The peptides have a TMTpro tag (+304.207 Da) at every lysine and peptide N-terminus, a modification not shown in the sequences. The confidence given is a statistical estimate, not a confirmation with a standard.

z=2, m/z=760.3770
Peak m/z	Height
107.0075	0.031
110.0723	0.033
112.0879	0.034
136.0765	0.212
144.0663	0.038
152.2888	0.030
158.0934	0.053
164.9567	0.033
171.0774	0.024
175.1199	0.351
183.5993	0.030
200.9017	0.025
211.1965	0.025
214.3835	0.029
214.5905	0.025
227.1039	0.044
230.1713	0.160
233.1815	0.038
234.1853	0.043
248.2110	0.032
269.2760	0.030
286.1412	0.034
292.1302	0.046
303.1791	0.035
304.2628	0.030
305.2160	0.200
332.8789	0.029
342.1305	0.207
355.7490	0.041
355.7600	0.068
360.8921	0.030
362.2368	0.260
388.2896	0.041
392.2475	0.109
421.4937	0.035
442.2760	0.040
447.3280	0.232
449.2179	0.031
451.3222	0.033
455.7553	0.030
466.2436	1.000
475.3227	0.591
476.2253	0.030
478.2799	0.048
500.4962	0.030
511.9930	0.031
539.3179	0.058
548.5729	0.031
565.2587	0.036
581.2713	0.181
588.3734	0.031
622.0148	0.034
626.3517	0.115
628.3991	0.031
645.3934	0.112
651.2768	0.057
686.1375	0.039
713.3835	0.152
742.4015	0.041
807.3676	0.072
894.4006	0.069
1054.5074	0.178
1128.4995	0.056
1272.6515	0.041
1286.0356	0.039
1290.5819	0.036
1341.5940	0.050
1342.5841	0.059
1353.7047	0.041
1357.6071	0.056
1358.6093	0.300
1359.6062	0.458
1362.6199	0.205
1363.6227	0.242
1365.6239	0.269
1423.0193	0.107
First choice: SFSSPEDYQR
Assignment confidence: 99%
Modified residues: only the fixed ones | Theoretical neutral mass: 1518.7275 Da | Precursor error: +7.8 ppm | Backbone bonds with an ion: 8 of 9 | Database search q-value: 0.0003 | From protein: RNA-binding protein 7 (Rbm7, Q9CQT2) | Residues: 134-143 | Organism: Mus musculus
Ion assignments:
m/z 112.09: imm(R-NH3)
m/z 136.08: imm(Y)
m/z 158.09: y_1-NH3
m/z 175.12: y_1
m/z 303.18: y_2
m/z 305.22: whole tag
m/z 342.13: int. PED
m/z 392.25: b_1
m/z 449.22: y_3-NH3
m/z 466.24: y_3
m/z 539.32: b_2
m/z 581.27: y_4
m/z 626.35: b_3
m/z 713.38: b_4
m/z 807.37: y_6
m/z 894.40: y_7
m/z 1054.51: b_7
m/z 1128.50: y_9

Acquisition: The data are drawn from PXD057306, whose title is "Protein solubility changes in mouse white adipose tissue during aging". Origin (species): Mus musculus. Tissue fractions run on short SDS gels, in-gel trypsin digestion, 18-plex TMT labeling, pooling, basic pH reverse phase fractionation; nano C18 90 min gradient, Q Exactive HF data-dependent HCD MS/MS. Recorded for this sample: run type: fraction series; material: white adipose tissue; fraction: basic pH reverse phase fraction 19. Peptides were generated by digestion with trypsin. Acquisition details: instrument Q Exactive HF, fragmentation HCD.